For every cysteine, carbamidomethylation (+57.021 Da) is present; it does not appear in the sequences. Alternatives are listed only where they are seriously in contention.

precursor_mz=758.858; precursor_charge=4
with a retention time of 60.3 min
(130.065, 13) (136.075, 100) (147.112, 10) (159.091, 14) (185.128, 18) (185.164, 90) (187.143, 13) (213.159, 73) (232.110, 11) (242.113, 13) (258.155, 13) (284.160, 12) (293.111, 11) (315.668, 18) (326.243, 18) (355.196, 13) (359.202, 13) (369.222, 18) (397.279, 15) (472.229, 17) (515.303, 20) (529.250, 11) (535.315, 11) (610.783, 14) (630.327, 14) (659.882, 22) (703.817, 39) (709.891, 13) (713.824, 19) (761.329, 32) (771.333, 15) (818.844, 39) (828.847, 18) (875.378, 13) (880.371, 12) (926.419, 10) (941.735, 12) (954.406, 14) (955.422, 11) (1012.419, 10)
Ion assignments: 136.075 Y immonium, 185.128 y1, 185.164 a2, 213.159 b2, 293.111 int YE, 326.243 b3, 397.279 b4, 535.315 y4, 713.824 y12^2, 771.333 y13^2, 828.847 y14^2, 955.422 y17-H2O^2
Assignment: LVIASTLYEDGTLDDGEYNPTDDR[+10.0083]PSR[+10.0083], 90%
Matched intensity: 47%
Taxon: Homo sapiens
Neutral mass: 3031.403 Da
Stretches of unproven order: L1-V2, S5-L13, G16-D23, R24-S26

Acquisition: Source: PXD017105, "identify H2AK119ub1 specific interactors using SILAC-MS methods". Taxon: Homo sapiens. The sample: strain: HEK293T; material: nuclear extract pull-down; extract: mononucleosome pull-down, in-gel digest; bait: H2AK119ub1 mononucleosome and unmodified H2A mononucleosome mixed. Digestion enzyme: trypsin. These are HCD spectra acquired on Q Exactive.